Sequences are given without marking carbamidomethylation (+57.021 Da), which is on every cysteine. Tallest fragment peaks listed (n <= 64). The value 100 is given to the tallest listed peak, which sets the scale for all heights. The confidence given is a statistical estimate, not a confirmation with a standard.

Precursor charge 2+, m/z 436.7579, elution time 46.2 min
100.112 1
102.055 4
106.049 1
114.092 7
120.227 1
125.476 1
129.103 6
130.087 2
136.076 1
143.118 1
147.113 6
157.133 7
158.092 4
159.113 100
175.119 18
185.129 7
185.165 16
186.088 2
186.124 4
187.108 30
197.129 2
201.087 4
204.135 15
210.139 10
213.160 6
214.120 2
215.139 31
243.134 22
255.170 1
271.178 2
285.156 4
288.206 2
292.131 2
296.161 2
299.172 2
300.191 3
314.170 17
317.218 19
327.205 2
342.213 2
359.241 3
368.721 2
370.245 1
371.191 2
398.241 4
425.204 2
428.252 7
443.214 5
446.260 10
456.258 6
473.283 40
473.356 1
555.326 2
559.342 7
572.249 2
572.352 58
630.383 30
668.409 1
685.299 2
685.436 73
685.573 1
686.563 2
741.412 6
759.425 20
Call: IEAIELGK
P(correct): 0.99
Formula: C39H69N9O13; Calculated mass: 871.5015 Da; Error: -0.3 ppm; Matched intensity: 38%; Protein: Valine--tRNA ligase (valS, Q180A1); Protein positions: 768-775; Taxon: Clostridioides difficile; Residues whose order the peaks leave open: none
Identified fragments: 215.139: a2; 187.108: y2-NH3; 630.383: y6; 243.134: b2; 759.425: y7; 317.218: y3; 314.170: b3; 204.135: y2; 446.260: y4; 559.342: y5; 428.252: y4-H2O; 129.103: y1-H2O; 147.113: y1; 741.412: y7-H2O; 443.214: int(EAIE); 102.055: immonium E; 186.124: y2-H2O; 300.191: y3-NH3; 296.161: b3-H2O; 130.087: y1-NH3

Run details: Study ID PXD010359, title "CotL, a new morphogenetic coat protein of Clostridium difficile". The sample derives from Clostridioides difficile 630. Sample conditions: strain: 630; material: spores; extract: total spore proteins, urea 8 M. Enzyme used for proteolysis: trypsin. MS/MS on Q Exactive HF, fragmentation by HCD.